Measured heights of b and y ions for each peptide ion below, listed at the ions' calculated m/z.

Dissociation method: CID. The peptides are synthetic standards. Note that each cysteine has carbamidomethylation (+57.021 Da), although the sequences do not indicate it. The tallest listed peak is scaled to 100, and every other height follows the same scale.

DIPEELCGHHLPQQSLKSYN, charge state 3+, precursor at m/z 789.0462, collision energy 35
532.77 22 y9²⁺
594.76 4 b10²⁺
651.30 9 b11²⁺
754.88 9 y13²⁺
834.90 9 y14²⁺
891.44 13 y15²⁺
955.96 13 y16²⁺
991.99 9 b17²⁺
1020.48 9 y17²⁺
1064.54 17 y9
1069.01 100 y18²⁺

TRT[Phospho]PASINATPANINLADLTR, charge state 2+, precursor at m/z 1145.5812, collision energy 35
389.25 33 y3
439.17 34 b3
504.28 11 y4
536.22 4 b4
547.26 3 b10²⁺
575.31 6 y5
595.78 9 b11²⁺
599.33 7 y11²⁺
607.26 27 b5
631.30 6 b12²⁺
649.86 6 y12²⁺
685.38 5 y13²⁺
688.40 13 y6
694.29 5 b6
742.40 8 y14²⁺
744.86 7 b14²⁺
801.89 9 b15²⁺
802.44 18 y7
807.38 6 b7
842.45 10 y16²⁺
858.43 7 b16²⁺
877.97 7 y17²⁺
893.95 7 b17²⁺
915.53 17 y8
921.42 13 b8
926.50 17 y18²⁺
951.46 11 b18²⁺
992.46 21 b9
1008.00 9 b19²⁺
1017.01 11 y19²⁺
1029.57 21 y9
1058.53 13 b20²⁺
1093.50 17 b10
1095.06 13 y20²⁺
1100.61 15 y10
1190.56 3 b11
1197.66 66 y11
1261.59 4 b12
1298.71 21 y12
1369.74 16 y13
1375.64 2 b13
1483.79 26 y14
1488.72 10 b14
1596.87 20 y15
1602.76 8 b15
1683.90 30 y16
1715.85 3 b16
1754.94 5 y17
1786.88 7 b17
1851.99 100 y18
1901.91 19 b18

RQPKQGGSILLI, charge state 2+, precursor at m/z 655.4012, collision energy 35
245.19 3 y2
285.17 35 b2
376.71 3 b7²⁺
382.22 4 b3
420.23 2 b8²⁺
476.77 13 b9²⁺
510.31 20 b4
513.32 2 y10²⁺
533.31 62 b10²⁺
558.39 6 y5
577.35 2 y11²⁺
589.85 100 b11²⁺
615.41 1 y6
638.37 22 b5
695.39 4 b6
752.42 7 b7
800.49 2 y8
839.45 3 b8
952.53 13 b9
1025.64 5 y10
1065.62 10 b10
1178.70 1 b11